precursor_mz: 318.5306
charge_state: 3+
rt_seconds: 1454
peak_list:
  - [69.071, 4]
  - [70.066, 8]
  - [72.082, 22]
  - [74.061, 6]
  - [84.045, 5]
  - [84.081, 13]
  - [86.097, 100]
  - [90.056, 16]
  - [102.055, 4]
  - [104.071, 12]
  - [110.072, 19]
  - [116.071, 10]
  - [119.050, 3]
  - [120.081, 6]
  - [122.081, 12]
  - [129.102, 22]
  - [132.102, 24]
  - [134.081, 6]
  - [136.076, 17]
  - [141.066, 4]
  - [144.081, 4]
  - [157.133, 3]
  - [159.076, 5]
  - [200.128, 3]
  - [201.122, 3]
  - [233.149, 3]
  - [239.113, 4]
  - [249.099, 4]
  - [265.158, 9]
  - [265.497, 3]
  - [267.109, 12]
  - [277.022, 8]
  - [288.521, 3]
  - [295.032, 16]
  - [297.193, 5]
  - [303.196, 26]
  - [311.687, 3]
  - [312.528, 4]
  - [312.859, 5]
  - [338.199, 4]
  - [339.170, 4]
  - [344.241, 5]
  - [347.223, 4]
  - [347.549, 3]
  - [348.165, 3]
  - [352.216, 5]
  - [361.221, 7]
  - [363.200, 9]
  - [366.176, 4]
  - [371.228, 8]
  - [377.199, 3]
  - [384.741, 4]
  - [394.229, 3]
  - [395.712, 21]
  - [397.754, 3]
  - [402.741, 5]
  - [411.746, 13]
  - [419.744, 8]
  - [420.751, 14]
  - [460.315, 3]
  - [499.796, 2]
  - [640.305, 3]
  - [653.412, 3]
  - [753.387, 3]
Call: HEVKKVTL [99%]
Modified residues: none; Formula: C43H76N12O12; Monoisotopic mass: 952.5706 Da; Matched intensity: 48%; Backbone bonds with an ion: 6 of 7; From protein: Apoptotic chromatin condensation inducer in the nucleus (ACIN1, Q9UKV3); Protein positions: 966-973; Taxon: Homo sapiens; Order not fixed by the main ion series: H1-E2
Fragment matches: {"132.102": "y1", "233.149": "y2", "460.315": "y4", "344.241": "y6^2+", "267.109": "b2", "366.176": "b3", "311.687": "b5^2+", "361.221": "b6^2+", "411.746": "b7^2+", "249.099": "b2-H2O", "348.165": "b3-H2O", "352.216": "b6-H2O^2+", "402.741": "b7-H2O^2+", "239.113": "a2", "312.528": "parent-H2O^3+", "312.859": "parent-NH3^3+", "201.122": "internal-VT", "72.082": "imm V", "74.061": "imm T", "84.045": "imm E-H2O", "84.081": "imm K-NH3", "86.097": "imm L/I", "102.055": "imm E", "110.072": "imm H"}

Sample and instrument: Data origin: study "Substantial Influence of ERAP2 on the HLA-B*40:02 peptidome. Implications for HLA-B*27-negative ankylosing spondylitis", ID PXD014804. Sample: Homo sapiens. The sample: strain: HMy2.C1R transfected with HLA-B*40:02; material: B lymphoblastoid cells; extract: HLA class I-bound peptides (W6/32 immunoaffinity, acid elution). Was there a digestion step? No, the peptides were measured without protease treatment. Which instrument and fragmentation? Q Exactive and HCD.